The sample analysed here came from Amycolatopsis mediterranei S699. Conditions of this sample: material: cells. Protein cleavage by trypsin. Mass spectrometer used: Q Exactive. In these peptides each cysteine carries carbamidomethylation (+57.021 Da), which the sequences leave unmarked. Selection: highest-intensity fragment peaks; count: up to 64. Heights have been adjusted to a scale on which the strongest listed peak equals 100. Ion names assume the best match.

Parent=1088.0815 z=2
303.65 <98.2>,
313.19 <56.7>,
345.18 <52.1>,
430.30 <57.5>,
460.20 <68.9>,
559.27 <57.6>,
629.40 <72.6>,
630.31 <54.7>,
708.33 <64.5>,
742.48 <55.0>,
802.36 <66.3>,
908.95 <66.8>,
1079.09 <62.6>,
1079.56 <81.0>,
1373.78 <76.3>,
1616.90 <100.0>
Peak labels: 430.30 -> y4, 629.40 -> y6, 742.48 -> y7, 1373.78 -> y14, 1616.90 -> y17, 345.18 -> b3, 460.20 -> b4, 559.27 -> b5, 630.31 -> b6, 802.36 -> b8, 908.95 -> b19++, 708.33 -> b15-H2O++, 1079.09 -> parent-H2O++, 1079.56 -> parent-NH3++, 313.19 -> internal-LAQ
ID: KTDDVAGDGTTTATVLAQALVK, strong, 90%
Error: +2.5 ppm; Share of listed intensity explained: 91%; Bond coverage: 9 of 21; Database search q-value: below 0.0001; Residues whose order the peaks leave open: K1-D3, G7-D8, G9-V15, A17-Q18, L20-K22